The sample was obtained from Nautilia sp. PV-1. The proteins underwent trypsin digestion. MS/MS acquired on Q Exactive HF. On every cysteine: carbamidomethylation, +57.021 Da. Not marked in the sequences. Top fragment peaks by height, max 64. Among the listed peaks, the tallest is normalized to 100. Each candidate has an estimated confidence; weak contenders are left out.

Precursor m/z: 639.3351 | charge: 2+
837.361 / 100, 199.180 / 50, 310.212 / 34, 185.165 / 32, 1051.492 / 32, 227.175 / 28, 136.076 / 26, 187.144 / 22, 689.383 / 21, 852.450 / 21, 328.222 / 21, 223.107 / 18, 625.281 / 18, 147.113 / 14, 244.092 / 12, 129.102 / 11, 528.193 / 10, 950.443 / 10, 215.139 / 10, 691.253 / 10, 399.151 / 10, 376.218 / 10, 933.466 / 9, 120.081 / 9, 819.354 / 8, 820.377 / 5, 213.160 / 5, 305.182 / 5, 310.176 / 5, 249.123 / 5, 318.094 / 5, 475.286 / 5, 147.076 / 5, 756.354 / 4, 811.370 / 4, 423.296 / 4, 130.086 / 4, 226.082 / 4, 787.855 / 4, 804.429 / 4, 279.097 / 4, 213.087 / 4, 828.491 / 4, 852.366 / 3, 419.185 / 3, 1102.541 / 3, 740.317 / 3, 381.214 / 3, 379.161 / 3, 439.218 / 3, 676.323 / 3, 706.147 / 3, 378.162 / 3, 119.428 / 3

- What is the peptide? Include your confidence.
  IITLPDGEEYK (99%)

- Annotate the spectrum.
  147.113 y1 +K, 310.176 y2 +Y, 439.218 y3 +E, 625.281 y5 +GE, 837.361 y7 +PD, 419.185 y7(2+), 950.443 y8 +L, 1051.492 y9 +T, 227.175 b2 +II, 328.222 b3 +T, 129.102 y1-H2O, 130.086 y1-NH3, 819.354 y7-H2O, 310.212 b3-H2O, 423.296 b4-H2O, 199.180 a2, 187.144 int. IT-CO, 213.087 int. PD, 215.139 int. IT, 399.151 int. PDGE, 528.193 int. PDGEE, 691.253 int. PDGEEY, 136.076 imm. Y

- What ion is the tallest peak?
  m/z 837.361 is y7: the last 7 residues (PDGEEYK), charge 1+.

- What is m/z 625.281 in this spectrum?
  You are looking at y5 at m/z 625.281, which corresponds to the last 5 residues (GEEYK), charge 1+.